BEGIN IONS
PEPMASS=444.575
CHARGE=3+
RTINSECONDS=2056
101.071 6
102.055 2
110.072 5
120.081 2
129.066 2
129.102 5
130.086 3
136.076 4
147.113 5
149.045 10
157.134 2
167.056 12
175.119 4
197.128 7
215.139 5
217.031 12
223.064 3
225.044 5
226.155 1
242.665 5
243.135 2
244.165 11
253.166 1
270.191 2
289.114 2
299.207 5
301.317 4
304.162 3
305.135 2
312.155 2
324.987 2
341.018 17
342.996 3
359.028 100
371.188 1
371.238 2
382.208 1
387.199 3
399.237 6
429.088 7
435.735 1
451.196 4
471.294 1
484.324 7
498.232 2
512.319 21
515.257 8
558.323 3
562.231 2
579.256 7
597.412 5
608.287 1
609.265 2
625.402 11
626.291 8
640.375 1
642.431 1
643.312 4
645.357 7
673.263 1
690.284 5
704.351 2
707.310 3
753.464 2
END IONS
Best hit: IRELLQQM[Oxidation]ER [secure]
Modified residues: oxidation on M8; Chemical formula: C55H98N18O18S; Theoretical neutral mass: 1330.7027 Da; Explained intensity: 28%; Bonds covered: 8 of 9; Source protein: Glutathione S-transferase LANCL1 (Lancl1, O89112); Position in protein: 40-49; Neutral mass: 1330.703 Da
Peak labels: 512.319 -> b_4, 625.402 -> b_5, 515.257 -> y_4-64, 484.324 -> a_4, 579.256 -> y_4, 101.071 -> immonium Q, 399.237 -> b_3, 690.284 -> y_5-17, 597.412 -> a_5, 175.119 -> y_1, 451.196 -> y_3, 643.312 -> y_5-64, 387.199 -> y_3-64, 304.162 -> y_2, 707.310 -> y_5, 102.055 -> immonium E, 753.464 -> b_6, 371.238 -> a_3, 562.231 -> y_4-17, 270.191 -> b_2, 253.166 -> b_2-17, 382.208 -> b_3-17

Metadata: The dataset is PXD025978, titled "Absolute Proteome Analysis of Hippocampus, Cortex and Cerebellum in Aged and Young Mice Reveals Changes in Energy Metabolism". In terms of species, the sample is from Mus musculus. Sample conditions: strain: C57BL/10J; extract: SDS lysate, MED FASP LysC and trypsin digest. The peptides result from digestion with trypsin. The instrument was Q Exactive HF, and the fragmentation method was HCD.